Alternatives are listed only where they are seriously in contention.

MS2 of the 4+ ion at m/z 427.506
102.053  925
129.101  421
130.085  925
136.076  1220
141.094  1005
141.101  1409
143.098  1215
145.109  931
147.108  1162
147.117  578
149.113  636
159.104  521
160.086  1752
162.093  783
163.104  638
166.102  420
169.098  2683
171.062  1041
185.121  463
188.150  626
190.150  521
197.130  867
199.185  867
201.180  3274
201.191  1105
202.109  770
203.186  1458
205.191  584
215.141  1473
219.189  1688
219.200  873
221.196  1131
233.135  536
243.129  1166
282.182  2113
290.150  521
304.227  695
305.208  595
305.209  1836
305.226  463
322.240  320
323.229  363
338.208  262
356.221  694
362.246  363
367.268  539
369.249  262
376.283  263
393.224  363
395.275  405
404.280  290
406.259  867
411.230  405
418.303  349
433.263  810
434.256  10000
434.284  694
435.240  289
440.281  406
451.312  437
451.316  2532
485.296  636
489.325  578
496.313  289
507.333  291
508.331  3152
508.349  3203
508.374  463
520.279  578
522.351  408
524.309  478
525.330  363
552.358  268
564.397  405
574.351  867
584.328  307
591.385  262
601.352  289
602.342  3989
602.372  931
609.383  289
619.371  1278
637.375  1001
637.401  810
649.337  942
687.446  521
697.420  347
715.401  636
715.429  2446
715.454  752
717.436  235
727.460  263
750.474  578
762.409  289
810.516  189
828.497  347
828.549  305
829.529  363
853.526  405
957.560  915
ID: (itraq8)-EPALLELEGK(itraq8)
Conf.: confident, 99%
PTMs: an iTRAQ 8-plex tag on the N-terminus and an iTRAQ 8-plex tag on K10
Theoretical neutral mass: 1706.0076 Da
Explained intensity: 37%
Cleavages seen: 7 of 9
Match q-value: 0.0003
Source protein: Adenylyl cyclase-associated protein 1 (Cap1, P40124)
Residues: 317-326
Fragment annotation: 434.26: b1 | 602.34: b3 | 508.33: y2 | 451.32: y1 | 715.43: b4 | 282.18: internal-PAL | 305.21: whole tag | 619.37: y3-H2O | 637.38: y3 | 102.05: immonium E | 957.56: b6 | 406.26: a1 | 574.35: a3 | 434.28: y1-NH3 | 750.47: y4 | 524.31: internal-PALLE | 697.42: b4-H2O | 584.33: b3-H2O | 810.52: b5-H2O

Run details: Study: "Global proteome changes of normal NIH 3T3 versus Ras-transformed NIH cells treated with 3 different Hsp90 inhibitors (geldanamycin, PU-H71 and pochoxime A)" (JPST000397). The sample was prepared from Mus musculus. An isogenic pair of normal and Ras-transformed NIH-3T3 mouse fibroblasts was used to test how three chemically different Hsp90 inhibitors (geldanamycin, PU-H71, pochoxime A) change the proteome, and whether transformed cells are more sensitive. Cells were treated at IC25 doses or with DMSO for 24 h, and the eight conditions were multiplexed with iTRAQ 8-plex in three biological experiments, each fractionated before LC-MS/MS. The digest was prepared with trypsin. Instrument = TripleTOF 5600.